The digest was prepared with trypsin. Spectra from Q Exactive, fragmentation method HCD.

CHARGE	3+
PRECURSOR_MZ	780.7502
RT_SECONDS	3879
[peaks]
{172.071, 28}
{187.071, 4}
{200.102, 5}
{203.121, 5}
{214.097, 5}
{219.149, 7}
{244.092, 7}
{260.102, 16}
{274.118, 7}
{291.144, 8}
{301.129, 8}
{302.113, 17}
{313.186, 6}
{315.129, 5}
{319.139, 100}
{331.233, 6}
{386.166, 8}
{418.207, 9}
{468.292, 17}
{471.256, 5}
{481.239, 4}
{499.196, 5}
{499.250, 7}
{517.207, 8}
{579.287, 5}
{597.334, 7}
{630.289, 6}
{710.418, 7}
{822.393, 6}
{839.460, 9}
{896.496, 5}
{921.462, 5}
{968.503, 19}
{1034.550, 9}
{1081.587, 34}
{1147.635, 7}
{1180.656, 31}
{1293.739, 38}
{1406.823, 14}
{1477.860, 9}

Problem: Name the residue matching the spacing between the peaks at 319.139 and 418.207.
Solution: Subtraction gives 99.068, which matches the residue mass of valine (V) (99.068).

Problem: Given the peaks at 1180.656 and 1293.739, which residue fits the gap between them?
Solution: The observed gap, 113.083, agrees with the residue mass of leucine or isoleucine (L/I), 113.084.

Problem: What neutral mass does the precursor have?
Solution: 2339.229 Da, where the mass equals 3 times (m/z − 1.00728).

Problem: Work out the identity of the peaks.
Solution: 331.23 y3+; 468.29 y4+; 597.33 y5+; 710.42 y6+; 839.46 y7+; 968.50 y8+; 1081.59 y9+; 1180.66 y10+; 1293.74 y11+; 1406.82 y12+; 1477.86 y13+; 896.50 y17++; 172.07 b2+; 319.14 b3+; 418.21 b4+; 301.13 b3-H2O+; 302.11 b3-NH3+; 291.14 a3+; 187.07 internal GE; 200.10 internal GAA; 244.09 internal GEG; 313.19 internal GAAI; 315.13 internal GEGA

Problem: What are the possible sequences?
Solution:
  NGFVMGEGAAILVLEELEHALK (near certain)

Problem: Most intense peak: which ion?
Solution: m/z 319.139 is due to b3+, that is, the first 3 residues (NGF), charge 1+.